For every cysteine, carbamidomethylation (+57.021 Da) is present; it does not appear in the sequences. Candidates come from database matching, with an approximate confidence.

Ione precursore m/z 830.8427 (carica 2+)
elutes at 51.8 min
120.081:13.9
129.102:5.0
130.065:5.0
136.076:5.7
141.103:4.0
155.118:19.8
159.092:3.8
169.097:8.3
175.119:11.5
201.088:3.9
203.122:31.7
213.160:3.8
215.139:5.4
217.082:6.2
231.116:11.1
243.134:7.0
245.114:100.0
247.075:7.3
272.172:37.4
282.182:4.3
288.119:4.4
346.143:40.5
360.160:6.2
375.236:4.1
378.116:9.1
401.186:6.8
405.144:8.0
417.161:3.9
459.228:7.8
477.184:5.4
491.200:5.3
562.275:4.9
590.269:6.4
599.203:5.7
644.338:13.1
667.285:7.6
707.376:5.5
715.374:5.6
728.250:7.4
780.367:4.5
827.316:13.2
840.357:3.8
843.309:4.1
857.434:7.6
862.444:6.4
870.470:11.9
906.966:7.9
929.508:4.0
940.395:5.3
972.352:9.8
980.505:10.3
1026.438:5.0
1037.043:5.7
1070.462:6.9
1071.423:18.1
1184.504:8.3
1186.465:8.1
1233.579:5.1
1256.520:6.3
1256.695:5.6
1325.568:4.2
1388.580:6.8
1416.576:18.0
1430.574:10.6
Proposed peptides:
1. VMDMLVEDHWCPE (0.99)
Formula: C71H105N17O23S3 | Intensity explained: 52% | Protein: Hydrogenase maturation factor HypA (hypA, P31901) | Residues: 107-119 | Residues the ladder does not order: V1-M2, D8-H9, P12-E13
What each peak is: 159.092 imm. W | 203.122 a2 | 213.160 internal-LV | 231.116 b2 | 245.114 y2 | 247.075 internal-MD | 346.143 b3 | 360.160 internal-DML | 378.116 internal-MDM | 405.144 y3 | 459.228 internal-DMLV | 477.184 b4 | 491.200 internal-MDML | 562.275 a5 | 590.269 b5 | 599.203 internal-DHWC | 843.309 y6 | 972.352 y7 | 1070.462 b9 | 1071.423 y8 | 1184.504 y9 | 1388.580 a11 | 1416.576 b11 | 1430.574 y11

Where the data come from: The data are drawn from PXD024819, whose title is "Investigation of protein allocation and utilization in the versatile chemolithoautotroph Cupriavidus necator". The sample was sourced from Cupriavidus necator H16. The sample: strain: H16 (DSM 428); genome: GCA_000009285.2; material: whole cells; setting: chemostat steady state; medium: minimal medium, ammonium limitation (fructose carbon source); dilution rate: 0.25 per hour. The proteins were cleaved with trypsin. Spectra were acquired by HCD fragmentation; the instrument was Q Exactive HF.